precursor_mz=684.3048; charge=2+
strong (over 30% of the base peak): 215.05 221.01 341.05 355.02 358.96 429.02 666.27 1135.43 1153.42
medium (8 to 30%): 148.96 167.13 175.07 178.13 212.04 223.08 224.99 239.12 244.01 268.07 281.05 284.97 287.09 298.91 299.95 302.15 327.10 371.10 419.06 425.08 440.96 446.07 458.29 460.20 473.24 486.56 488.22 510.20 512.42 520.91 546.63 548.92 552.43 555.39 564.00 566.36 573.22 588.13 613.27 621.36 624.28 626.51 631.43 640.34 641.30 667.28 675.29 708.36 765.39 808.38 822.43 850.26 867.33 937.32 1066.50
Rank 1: DTDGGPK[Label:13C(6)15N(2)]EEESPV
Confidence: 99%
Modified residues: a heavy SILAC label on K7; Chemical formula: C49[13C]6H86N12[15N]2O26; Backbone bonds with an ion: 5 of 12; From protein: Monocarboxylate transporter 1 (SLC16A1, P53985); Residues: 488-500; Species: Homo sapiens; Residues whose order the peaks leave open: D1-G5, P6-E8, P12-V13
Fragment annotation:
  215.05 y2
  302.15 y3
  446.07 b5
  808.38 b8
  937.32 b9
  1066.50 b10
  1153.42 b11
  371.10 b4-H2O
  1135.43 b11-H2O
  675.29 precursor-H2O++

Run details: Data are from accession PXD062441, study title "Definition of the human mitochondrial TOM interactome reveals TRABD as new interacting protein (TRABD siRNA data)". Organism: Homo sapiens. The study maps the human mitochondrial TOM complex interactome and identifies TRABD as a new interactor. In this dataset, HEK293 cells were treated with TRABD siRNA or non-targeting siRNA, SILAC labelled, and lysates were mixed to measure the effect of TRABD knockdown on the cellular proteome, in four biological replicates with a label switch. Sample conditions: strain: HEK293 Flp-In T-REx; material: whole cell lysate; medium: SILAC DMEM high glucose with 10% dialyzed FBS; time: 72 h after siRNA transfection; silac mix: TRABD siRNA versus non-targeting siRNA. The enzyme used for digestion was trypsin. The measurements used Orbitrap Ascend as the mass spectrometer and HCD for fragmentation. Fragment tolerance: 0.5 m/z.